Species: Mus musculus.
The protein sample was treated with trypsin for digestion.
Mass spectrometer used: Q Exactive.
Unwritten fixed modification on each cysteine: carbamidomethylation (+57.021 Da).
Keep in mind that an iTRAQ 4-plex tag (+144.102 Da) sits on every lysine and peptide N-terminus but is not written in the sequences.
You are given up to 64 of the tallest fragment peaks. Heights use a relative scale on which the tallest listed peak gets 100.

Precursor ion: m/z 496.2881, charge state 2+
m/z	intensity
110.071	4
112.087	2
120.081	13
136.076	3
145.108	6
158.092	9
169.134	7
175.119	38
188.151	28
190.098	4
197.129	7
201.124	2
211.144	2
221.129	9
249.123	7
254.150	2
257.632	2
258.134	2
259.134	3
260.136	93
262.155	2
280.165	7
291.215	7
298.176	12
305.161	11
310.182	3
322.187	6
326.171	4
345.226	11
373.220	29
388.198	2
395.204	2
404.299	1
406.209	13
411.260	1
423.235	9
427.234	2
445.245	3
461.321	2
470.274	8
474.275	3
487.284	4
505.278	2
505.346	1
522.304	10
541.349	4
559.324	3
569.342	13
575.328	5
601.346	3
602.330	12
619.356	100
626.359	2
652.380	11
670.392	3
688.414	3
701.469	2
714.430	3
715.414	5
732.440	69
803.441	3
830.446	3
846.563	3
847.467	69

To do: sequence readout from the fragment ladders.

At charge 2+, a precursor m/z of 496.2881 gives a neutral mass of 990.562 Da.

Stepping through the y ions from the C-terminus, beginning from water plus a proton (19.018):
y1 175.119: +156.101 = R
y2 322.187: +147.068 = F
y3 423.235: +101.048 = T
y4 522.304: +99.069 = V
y5 619.356: +97.052 = P
y6 732.440: +113.084 = L/I
MH+ - last y ion: 259.13 = D with the terminal +144.10

b ions read from the N-terminal end; the starting point is a proton (1.007):
b1 260.136: +259.129 = D with the terminal +144.10
b2 373.220: +113.084 = L/I
b3 470.274: +97.054 = P
b4 569.342: +99.068 = V
b5 670.392: +101.050 = T
From: last b ion; to: whole peptide (MH+ - H2O); difference: 303.17 = tentatively F + R, order unknown

Calculated mass 990.562 Da; matched peptide DLPVTFR. The steps do not tell L from I, so the letters chosen there are not shown by the ladders.

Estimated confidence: near certain
Ion assignments:
* 112.087 = imm. R-NH3
* 120.081 = imm. F
* 145.108 = tag ion
* 158.092 = y1-NH3
* 169.134 = int PV-CO
* 175.119 = y1
* 197.129 = int PV
* 201.124 = int VT
* 211.144 = int LP
* 221.129 = int TF-CO
* 249.123 = int TF
* 260.136 = b1
* 280.165 = int PVT-H2O
* 298.176 = int PVT
* 305.161 = y2-NH3
* 310.182 = y5^2
* 322.187 = y2
* 345.226 = a2
* 373.220 = b2
* 406.209 = y3-NH3
* 411.260 = int LPVT
* 423.235 = y3
* 445.245 = int PVTF
* 470.274 = b3
* 487.284 = precursor-H2O^2
* 505.278 = y4-NH3
* 522.304 = y4
* 541.349 = a4
* 569.342 = b4
* 601.346 = y5-H2O
* 602.330 = y5-NH3
* 619.356 = y5
* 652.380 = b5-H2O
* 670.392 = b5
* 714.430 = y6-H2O
* 715.414 = y6-NH3
* 732.440 = y6